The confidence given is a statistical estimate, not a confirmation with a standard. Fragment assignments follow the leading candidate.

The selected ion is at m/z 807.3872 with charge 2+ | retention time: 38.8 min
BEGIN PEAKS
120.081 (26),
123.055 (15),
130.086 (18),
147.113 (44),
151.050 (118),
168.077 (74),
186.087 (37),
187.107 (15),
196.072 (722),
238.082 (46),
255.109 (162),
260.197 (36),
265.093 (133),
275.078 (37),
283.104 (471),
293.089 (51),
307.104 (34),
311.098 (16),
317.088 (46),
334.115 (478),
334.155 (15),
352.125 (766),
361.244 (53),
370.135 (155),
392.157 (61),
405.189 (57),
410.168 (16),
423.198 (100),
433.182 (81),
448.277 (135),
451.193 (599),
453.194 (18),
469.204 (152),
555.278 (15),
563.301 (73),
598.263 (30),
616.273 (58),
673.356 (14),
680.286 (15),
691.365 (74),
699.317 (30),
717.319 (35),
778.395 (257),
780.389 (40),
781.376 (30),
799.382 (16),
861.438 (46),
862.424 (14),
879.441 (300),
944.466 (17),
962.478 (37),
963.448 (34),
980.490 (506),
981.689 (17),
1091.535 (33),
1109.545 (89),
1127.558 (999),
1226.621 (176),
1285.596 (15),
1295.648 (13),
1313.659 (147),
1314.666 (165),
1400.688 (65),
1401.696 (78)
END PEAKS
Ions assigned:
| m/z | ion |
|---|---|
| 120.081 | imm. F |
| 130.086 | y1-NH3 |
| 147.113 | y1 |
| 186.087 | a2 |
| 187.107 | int SV |
| 196.072 | b2-H2O |
| 260.197 | y2 |
| 283.104 | b3-H2O |
| 361.244 | y3 |
| 370.135 | b4-H2O |
| 448.277 | y4 |
| 469.204 | b5-H2O |
| 555.278 | y10-H2O^2 |
| 563.301 | y5 |
| 616.273 | b6-H2O |
| 673.356 | y6-H2O |
| 691.365 | y6 |
| 717.319 | b7-H2O |
| 778.395 | y7 |
| 861.438 | y8-H2O |
| 879.441 | y8 |
| 962.478 | y9-H2O |
| 980.490 | y9 |
| 1109.545 | y10-H2O |
| 1127.558 | y10 |
| 1226.621 | y11 |
| 1295.648 | y12-H2O |
| 1313.659 | y12 |
| 1314.666 | y12 13C |
| 1400.688 | y13 |
| 1401.696 | y13 13C |
Candidate: [Acetyl]-NGSSVFTTSQDSTLK 99%
Mass error: +1.1 ppm; Share of listed intensity explained: 61%; Bond coverage: 13 of 14; Protein: Protein FAN (NSMAF, Q92636); Protein's organism: Homo sapiens; Stretches of unproven order: N1-G2

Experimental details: The sample material stems from Homo sapiens. The enzyme used for digestion was trypsin. The fragmentation method was HCD.